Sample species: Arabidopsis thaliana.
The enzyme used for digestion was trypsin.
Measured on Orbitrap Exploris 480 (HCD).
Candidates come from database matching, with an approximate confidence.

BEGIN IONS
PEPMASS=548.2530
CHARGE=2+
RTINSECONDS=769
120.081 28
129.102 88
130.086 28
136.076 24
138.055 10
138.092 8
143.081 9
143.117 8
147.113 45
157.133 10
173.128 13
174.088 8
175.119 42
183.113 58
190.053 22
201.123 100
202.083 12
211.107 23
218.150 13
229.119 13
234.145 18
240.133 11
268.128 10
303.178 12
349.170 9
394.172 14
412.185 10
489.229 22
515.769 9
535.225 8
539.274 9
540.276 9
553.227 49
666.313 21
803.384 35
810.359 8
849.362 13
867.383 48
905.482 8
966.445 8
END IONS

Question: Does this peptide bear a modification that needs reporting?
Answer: Yes, it bears oxidation on M8.

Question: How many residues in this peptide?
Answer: Peptide length = 11 residues.

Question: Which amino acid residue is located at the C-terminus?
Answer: It is lysine (K).

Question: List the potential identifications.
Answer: EVGGSLGM[Oxidation]DSK
Certainty: secure

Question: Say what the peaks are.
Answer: 147.11 is y1, 234.15 is y2, 349.17 is y3, 553.23 is y5, 666.31 is y6, 810.36 is y8, 867.38 is y9, 966.45 is y10, 229.12 is b2, 129.10 is y1-H2O, 130.09 is y1-NH3, 489.23 is y5-CH4SO, 535.23 is y5-H2O, 803.38 is y9-CH4SO, 849.36 is y9-H2O, 211.11 is b2-H2O, 268.13 is b3-H2O, 412.19 is b5-H2O, 201.12 is a2, 202.08 is int. GGS